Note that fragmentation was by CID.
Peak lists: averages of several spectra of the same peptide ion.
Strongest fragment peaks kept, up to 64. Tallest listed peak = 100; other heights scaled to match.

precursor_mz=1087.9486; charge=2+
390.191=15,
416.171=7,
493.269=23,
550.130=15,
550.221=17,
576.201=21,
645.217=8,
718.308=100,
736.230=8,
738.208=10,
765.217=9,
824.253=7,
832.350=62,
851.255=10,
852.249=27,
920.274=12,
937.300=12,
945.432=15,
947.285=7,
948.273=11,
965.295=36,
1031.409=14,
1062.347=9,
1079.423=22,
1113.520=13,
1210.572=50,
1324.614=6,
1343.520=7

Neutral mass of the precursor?
In daltons, 2173.883, from (m/z − 1.00728) × 2.

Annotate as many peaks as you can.
390.191: y4, 550.221: y5 +C[Carbamidomethyl], 718.308: y7 +PA, 832.350: y8 +N, 945.432: y9 +L, 1113.520: y11 +PA, 1210.572: y12 +P, 1324.614: y13 +N, 1031.409: y19^2, 416.171: b4, 576.201: b5 +C[Carbamidomethyl], 736.230: b6 +C[Carbamidomethyl], 851.255: b7 +D, 965.295: b8 +N, 1062.347: b9 +P, 1343.520: b12 +PAL, 947.285: b8-H2O, 948.273: b8-NH3, 937.300: a8, 1079.423: precursor-NH3^2, 493.269: int(PPALN), 550.130: int(C[Carbamidomethyl]C[Carbamidomethyl]DN)

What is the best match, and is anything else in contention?
[Acetyl]-ASSQC[Carbamidomethyl]C[Carbamidomethyl]DNPPALNPAC[Carbamidomethyl]GEGK (confidence 99%)